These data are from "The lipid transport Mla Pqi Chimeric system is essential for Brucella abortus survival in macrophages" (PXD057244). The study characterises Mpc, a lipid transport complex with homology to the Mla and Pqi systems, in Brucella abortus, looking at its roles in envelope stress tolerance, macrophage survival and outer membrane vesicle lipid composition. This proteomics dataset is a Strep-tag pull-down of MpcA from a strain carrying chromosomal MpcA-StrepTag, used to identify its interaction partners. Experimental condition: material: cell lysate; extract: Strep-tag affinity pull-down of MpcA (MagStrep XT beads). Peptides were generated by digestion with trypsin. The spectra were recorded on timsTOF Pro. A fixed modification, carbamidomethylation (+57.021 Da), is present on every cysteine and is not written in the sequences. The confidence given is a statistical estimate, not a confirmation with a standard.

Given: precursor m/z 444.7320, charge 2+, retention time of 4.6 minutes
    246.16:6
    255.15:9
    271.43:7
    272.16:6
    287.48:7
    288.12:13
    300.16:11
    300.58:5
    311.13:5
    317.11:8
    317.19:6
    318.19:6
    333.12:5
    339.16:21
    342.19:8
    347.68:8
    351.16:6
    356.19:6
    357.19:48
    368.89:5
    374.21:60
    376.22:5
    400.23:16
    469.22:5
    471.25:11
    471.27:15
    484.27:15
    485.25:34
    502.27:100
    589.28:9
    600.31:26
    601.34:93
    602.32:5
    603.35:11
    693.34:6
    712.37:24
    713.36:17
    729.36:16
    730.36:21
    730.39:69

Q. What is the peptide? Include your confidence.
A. SAEVQGAAR (0.99)

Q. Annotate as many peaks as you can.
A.
- 246.16: y(2)+
- 317.19: y(3)+
- 374.21: y(4)+
- 502.27: y(5)+
- 601.34: y(6)+
- 730.39: y(7)+
- 288.12: b(3)+
- 300.16: y(3)-NH3+
- 357.19: y(4)-NH3+
- 485.25: y(5)-NH3+
- 712.37: y(7)-H2O+
- 713.36: y(7)-NH3+
- 356.19: int. VQGA